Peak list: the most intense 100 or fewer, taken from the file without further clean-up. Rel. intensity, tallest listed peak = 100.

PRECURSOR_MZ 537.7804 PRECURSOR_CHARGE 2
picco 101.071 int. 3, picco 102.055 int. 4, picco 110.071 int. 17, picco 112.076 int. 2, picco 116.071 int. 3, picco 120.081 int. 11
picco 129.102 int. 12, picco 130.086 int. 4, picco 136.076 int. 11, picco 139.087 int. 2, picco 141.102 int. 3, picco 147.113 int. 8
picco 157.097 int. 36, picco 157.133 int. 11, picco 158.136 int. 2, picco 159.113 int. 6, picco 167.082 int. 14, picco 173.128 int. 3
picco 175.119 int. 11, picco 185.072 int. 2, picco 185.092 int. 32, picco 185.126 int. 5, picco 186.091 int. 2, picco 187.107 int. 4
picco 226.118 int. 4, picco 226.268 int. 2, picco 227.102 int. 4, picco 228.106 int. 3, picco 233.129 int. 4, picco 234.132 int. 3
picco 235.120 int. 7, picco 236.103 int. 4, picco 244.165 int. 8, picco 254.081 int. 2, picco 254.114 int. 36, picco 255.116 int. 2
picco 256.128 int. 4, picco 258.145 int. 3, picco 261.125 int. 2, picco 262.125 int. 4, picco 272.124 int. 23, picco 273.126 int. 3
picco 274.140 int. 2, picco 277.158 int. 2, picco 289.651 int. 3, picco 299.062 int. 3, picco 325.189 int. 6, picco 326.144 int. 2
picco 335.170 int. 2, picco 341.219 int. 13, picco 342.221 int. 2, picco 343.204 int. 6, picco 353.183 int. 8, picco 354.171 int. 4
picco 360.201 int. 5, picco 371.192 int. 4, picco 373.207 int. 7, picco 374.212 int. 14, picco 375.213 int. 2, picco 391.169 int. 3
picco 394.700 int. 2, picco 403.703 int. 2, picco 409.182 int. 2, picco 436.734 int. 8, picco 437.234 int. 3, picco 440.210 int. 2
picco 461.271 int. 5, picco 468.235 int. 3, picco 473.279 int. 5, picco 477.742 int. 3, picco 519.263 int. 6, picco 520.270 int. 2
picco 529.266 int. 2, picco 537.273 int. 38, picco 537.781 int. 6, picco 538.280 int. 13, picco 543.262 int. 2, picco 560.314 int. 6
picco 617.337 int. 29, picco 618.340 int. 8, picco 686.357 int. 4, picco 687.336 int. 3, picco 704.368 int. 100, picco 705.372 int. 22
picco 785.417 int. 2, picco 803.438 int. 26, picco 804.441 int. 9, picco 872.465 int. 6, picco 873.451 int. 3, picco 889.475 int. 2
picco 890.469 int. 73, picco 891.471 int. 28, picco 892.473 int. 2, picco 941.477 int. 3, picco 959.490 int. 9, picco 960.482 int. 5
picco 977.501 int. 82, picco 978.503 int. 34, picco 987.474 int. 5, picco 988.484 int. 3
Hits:
* PSSVSGSLGQR, probability 0.99
PTMs: none
Chemical formula: C43H75N15O17
Calculated mass: 1073.5465 Da
Precursor error: -0.3 ppm
Bond coverage: 9 of 10
Cleavage: one end was not made by the enzyme
Peak labels: 704.368 y7+; 977.501 y10+; 890.469 y9+; 157.097 a2+; 254.114 b3-H2O+; 978.503 y10+ isotope; 185.092 b2+; 617.337 y6+; 891.471 y9+ isotope; 803.438 y8+; 272.124 b3+; 705.372 y7+ isotope; 167.082 b2-H2O+; 175.119 y1+; 804.441 y8+ isotope; 959.490 y10-H2O+; 618.340 y6+ isotope; 353.183 b4-H2O+; 436.734 y9-H2O++; 159.113 internal SV-CO; 872.465 y9-H2O+; 560.314 y5+; 537.781 prec++; 360.201 y3+; 473.279 y4+; 187.107 internal SV; 256.128 internal SSV-H2O; 371.192 b4+; 686.357 y7-H2O+; 687.336 y7-NH3+; 873.451 y9-NH3+; 437.234 y9-H2O++ isotope; 101.071 Q immonium; 273.126 b3+ isotope; 258.145 internal GSL; 274.140 internal SSV; 255.116 b3-H2O+ isotope; 892.473 y9+ 2nd isotope; 529.266 prec-NH3++; 440.210 b5-H2O+

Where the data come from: Protein digestion was performed with trypsin. Instrument used: Orbitrap Exploris 480.